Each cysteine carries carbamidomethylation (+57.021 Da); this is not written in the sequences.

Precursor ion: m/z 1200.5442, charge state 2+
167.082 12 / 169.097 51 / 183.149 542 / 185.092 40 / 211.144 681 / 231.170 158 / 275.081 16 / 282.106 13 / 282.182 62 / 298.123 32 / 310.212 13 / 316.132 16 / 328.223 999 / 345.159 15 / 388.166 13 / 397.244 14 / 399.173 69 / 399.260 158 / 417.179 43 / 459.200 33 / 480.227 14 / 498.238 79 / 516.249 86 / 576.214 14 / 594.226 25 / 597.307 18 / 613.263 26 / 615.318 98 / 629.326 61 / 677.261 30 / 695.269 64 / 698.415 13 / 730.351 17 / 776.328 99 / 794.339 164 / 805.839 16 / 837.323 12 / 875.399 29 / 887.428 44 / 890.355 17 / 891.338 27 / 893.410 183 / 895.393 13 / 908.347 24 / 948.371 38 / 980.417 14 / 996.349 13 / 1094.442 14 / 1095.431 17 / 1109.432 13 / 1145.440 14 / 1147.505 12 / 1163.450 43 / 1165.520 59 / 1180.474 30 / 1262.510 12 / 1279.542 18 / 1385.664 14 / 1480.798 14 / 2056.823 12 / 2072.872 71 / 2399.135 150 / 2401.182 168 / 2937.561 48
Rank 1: YDPSMTVVSNASCTTNCLAPLV - 0.90
Mods: only the fixed ones | Formula: C100H162N26O36S3 | Calculated mass: 2399.0807 Da | Share of listed intensity explained: 78% | Bond coverage: 8 of 21 | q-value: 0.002 | From protein: Glyceraldehyde-3-phosphate dehydrogenase (NEMVEDRAFT_v1g243086, A7S5Y2) | Protein positions: 138-159 | Species: Nematostella vectensis | Neutral mass: 2399.074 Da
Peak annotations: int. PS-H2O at 167.082, int. AP at 169.097, int. PL-CO at 183.149, int. PS at 185.092, int. PL at 211.144, y2 at 231.170, int. NC at 275.081, int. LAP at 282.182, int. PSM-H2O at 298.123, y3-H2O at 310.212, int. PSM at 316.132, y3 at 328.223, int. CLA at 345.159, int. NCL at 388.166, y4 at 399.260, int. PSMT at 417.179, int. NCLA at 459.200, int. PSMTV at 516.249, b5-H2O at 576.214, b5 at 594.226, int. PSMTVV at 615.318, b6-H2O at 677.261, b6 at 695.269, b7-H2O at 776.328, b7 at 794.339, b8-H2O at 875.399, b8 at 893.410, b11-H2O at 1147.505, b11 at 1165.520, b19 at 2072.872

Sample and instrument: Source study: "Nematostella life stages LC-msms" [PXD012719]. Sample: Nematostella vectensis. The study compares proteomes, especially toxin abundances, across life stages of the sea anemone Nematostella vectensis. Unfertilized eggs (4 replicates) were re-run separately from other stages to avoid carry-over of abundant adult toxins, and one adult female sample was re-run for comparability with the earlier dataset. Proteolysis was carried out with trypsin. The spectra were recorded on Q Exactive. Fragment m/z values are singly charged equivalents where a charge could be assigned, and as recorded otherwise.